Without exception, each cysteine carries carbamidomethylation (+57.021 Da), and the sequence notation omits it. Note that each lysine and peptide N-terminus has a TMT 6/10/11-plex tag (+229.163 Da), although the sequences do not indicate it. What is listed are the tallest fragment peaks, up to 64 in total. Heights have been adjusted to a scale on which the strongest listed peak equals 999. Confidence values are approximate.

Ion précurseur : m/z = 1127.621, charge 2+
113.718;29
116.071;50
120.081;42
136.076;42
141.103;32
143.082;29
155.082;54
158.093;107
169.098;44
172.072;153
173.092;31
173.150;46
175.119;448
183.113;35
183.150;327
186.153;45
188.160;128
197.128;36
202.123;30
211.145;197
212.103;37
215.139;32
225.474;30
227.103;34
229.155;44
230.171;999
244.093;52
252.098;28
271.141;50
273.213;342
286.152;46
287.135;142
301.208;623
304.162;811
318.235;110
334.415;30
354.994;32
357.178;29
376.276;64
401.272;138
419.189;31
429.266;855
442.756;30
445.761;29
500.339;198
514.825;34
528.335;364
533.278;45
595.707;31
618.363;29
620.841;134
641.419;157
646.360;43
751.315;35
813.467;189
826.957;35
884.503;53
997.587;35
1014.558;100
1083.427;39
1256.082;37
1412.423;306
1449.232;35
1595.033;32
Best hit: AQVLGDALNEAIGQLLDER (prob. 99%)
Chemical formula: C94[13C]4H165N26[15N]O33
Bonds covered: 11 of 18
Source protein: Isocitrate dehydrogenase, NADP-dependent (IDH1, R1CPY1)
What each peak is:
158.093,y1-NH3
175.119,y1
230.171,tag ion
244.093,internal NE
273.213,a1
286.152,y2-H2O
287.135,y2-NH3
301.208,b1
304.162,y2
357.178,internal LNE
401.272,a2
419.189,y3
429.266,b2
500.339,a3
528.335,b3
641.419,b4
813.467,b6
884.503,b7
997.587,b8
1014.558,y9

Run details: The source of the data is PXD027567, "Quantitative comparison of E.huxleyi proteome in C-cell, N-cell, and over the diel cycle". The specimen is from Emiliania huxleyi. Cleavage enzyme: trypsin. For these measurements the instrument was Q Exactive HF and fragmentation was done by HCD.